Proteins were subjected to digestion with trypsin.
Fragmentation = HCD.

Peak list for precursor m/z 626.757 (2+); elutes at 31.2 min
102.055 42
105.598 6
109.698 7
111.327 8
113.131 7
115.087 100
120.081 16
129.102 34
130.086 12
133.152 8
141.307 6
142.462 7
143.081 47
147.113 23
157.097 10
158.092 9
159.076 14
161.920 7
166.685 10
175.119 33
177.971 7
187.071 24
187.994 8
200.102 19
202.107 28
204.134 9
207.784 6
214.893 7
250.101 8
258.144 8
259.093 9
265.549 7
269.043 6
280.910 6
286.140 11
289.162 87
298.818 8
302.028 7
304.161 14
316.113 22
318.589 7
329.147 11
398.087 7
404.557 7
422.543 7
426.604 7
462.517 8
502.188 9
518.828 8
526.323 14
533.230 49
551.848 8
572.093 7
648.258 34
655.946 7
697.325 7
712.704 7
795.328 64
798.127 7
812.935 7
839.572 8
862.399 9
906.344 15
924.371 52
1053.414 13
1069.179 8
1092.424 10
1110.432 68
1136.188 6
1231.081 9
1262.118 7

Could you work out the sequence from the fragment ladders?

The precursor ion (m/z 626.757, charge 2+) has a neutral mass of 1251.499 Da.

y ladder as read from the C-terminus, with water plus a proton (19.018) as the base:
y1 175.119: +156.101 = R
y2 289.162: +114.043 = N
y4 533.230: +244.068 = a gap, perhaps D + E
y5 648.258: +115.028 = D
y6 795.328: +147.070 = F
y7 924.371: +129.043 = E
y8 1053.414: +129.043 = E
y9 1110.432: +57.018 = G
Interval from the last y ion to the full peptide (MH+): 142.07 = tentatively A + A

b series from the N-terminal end, starting value H+ (1.007):
b(n) 143.081: +142.074 = tentatively A + A
b(n) 200.102: +57.021 = G
b(n) 329.147: +129.045 = E

The steps fix <gap 142.074>GEEFD<gap 244.068>NR, where a mass stands for residues that they leave open.

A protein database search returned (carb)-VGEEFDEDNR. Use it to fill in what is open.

(carb)-V accounts for the 142.074 gap (calc. 142.074).
ED accounts for the 244.068 gap (calc. 244.070).
The peptide's calculated mass is 1251.500 Da.

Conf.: 0.99
Peak annotations: 175.119 = y(1), 289.162 = y(2), 533.230 = y(4), 648.258 = y(5), 795.328 = y(6), 924.371 = y(7), 1053.414 = y(8), 1110.432 = y(9), 143.081 = b(1), 200.102 = b(2), 329.147 = b(3), 158.092 = y(1)-17, 1092.424 = y(9)-18, 115.087 = a(1), 159.076 = int(GE-28), 187.071 = int(GE), 259.093 = int(EE), 316.113 = int(GEE), 102.055 = imm E, 120.081 = imm F